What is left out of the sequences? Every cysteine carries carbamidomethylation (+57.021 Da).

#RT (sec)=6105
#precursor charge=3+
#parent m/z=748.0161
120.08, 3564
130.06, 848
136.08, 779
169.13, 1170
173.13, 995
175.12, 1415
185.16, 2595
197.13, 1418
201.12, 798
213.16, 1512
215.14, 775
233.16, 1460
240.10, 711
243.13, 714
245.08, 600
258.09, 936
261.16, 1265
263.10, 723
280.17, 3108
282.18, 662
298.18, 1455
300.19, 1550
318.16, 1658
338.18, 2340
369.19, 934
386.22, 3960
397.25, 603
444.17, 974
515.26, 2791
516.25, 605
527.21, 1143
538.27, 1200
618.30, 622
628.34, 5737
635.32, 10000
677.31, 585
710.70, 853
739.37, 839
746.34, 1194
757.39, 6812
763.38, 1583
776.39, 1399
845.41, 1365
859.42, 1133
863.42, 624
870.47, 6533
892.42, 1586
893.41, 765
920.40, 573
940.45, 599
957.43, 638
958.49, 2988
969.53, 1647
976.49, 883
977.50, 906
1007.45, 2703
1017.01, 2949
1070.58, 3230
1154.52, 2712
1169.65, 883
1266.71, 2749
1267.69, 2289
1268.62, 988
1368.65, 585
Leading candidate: LVSMPCWTLFDEQPAEYR (near certain)
Mods: only the fixed ones
Formula: C101H148N24O30S2
Calculated mass: 2241.0235 Da
Explained intensity: 35%
Protein: Transketolase (TGME49_318310, S8F9G6)
Protein positions: 611-628
Peaks accounted for:
mz,ion
175.12,y1
338.18,y2
538.27,y4
635.32,y5
318.16,y5^2
763.38,y6
892.42,y7
1007.45,y8
1154.52,y9
1368.65,y11
213.16,b2
300.19,b3
618.30,y5-17
746.34,y6-17
282.18,b3-18
957.43,b8-18
185.16,a2
444.17,internal PCW
120.08,imm F
136.08,imm Y

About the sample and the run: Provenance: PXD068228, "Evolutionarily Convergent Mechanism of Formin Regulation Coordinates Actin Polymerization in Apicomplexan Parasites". The biological source of the sample is Toxoplasma gondii ME49. Sample details: strain: ME49; extract: in-gel tryptic digest. The sample was digested using trypsin. Acquired on Orbitrap Eclipse.